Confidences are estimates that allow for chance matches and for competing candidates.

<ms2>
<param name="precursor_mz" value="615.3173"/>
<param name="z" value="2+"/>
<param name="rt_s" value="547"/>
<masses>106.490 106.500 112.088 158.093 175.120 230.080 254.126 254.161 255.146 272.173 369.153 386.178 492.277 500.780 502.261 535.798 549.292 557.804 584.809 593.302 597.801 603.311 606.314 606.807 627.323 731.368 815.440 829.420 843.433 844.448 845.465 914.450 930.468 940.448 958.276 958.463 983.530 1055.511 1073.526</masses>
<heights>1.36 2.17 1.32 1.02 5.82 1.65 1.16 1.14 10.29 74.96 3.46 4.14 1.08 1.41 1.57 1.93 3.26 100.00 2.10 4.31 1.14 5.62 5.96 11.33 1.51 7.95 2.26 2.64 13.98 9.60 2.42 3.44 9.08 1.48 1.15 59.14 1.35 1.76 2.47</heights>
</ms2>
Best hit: DNRIQTTEPR
Posterior probability: 99%
Theoretical neutral mass: 1228.6160 Da | Precursor mass error: +3.3 ppm | Bond coverage: 9 of 9 | Source protein: Large ribosomal subunit protein bL17 (rplQ, A0A1M6GAK4) | Protein positions: 27-36 | Order not shown by the fragments: none
Ion assignments: 175.12: y1 +R | 272.17: y2 +P | 502.26: y4 +TE | 603.31: y5 +T | 731.37: y6 +Q | 844.45: y7 +I | 500.78: y8++ +R | 557.80: y9++ +N | 230.08: b2 +DN | 386.18: b3 +R | 627.32: b5 +IQ | 829.42: b7 +TT | 958.46: b8 +E | 1055.51: b9 +P | 158.09: y1-NH3 | 254.16: y2-H2O | 255.15: y2-NH3 | 983.53: y8-NH3 | 492.28: y8-NH3++ | 549.29: y9-NH3++ | 369.15: b3-NH3 | 940.45: b8-H2O | 930.47: a8 | 606.31: precursor-H2O++ | 606.81: precursor-NH3++ | 112.09: imm(R-NH3)

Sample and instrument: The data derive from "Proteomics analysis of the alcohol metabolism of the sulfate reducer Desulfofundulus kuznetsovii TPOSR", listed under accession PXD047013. Sample organism: Desulfofundulus sp. TPOSR. Sample details: strain: TPOSR (DSM 110707); genome: GCF_011393055.1; material: cells; treatment: lactate (20 mM) as electron donor; time: mid-exponential phase. Proteolytic enzyme: trypsin. Instrument: Orbitrap Exploris 480 (fragmentation by HCD).